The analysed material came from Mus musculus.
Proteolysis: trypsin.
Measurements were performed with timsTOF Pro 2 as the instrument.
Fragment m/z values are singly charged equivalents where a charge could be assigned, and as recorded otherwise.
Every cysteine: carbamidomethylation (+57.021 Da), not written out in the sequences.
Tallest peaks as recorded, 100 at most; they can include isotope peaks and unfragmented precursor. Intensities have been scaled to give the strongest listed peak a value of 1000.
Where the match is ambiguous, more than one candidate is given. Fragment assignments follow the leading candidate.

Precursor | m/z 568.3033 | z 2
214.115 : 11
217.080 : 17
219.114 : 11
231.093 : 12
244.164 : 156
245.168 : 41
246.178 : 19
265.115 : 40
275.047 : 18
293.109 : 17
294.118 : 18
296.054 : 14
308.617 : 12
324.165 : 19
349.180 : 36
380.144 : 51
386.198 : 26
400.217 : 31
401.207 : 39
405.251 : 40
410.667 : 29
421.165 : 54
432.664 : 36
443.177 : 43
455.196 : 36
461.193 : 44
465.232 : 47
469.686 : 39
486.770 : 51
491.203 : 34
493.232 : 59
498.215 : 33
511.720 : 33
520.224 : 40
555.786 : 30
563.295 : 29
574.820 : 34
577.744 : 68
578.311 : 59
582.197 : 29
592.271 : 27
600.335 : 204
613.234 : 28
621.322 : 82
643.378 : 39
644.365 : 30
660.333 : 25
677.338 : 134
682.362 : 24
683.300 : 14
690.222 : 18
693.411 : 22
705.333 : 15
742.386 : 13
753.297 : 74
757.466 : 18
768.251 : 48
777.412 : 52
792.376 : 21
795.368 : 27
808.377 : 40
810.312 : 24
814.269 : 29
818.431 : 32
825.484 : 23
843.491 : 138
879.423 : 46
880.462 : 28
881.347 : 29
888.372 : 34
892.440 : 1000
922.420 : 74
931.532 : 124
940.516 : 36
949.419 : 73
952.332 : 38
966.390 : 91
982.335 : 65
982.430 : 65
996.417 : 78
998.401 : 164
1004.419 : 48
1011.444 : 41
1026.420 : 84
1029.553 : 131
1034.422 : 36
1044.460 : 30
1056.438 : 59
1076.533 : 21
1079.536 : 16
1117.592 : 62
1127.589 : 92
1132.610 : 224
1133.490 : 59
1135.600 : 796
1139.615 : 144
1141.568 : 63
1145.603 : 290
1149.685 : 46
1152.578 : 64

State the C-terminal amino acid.
K, that is, lysine.

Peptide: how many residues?
Its length is 10 residues.

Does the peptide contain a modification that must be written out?
None.

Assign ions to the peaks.
244.164  y2
643.378  y6
843.491  y8
486.770  y9^2
293.109  b2
380.144  b3
493.232  b4
621.322  b5
777.412  b7
892.440  b8
825.484  y8-18
660.333  b6-18
265.115  a2
465.232  a4
1135.600  p
400.217  internal KGVD
245.168  y2 13C

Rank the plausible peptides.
{"YESLKGVDPK": "99%"}

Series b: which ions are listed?
b2, b3, b4, b5, b7 and b8.

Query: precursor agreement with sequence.
m/z (calc) = 568.3033; error = 0.0 ppm.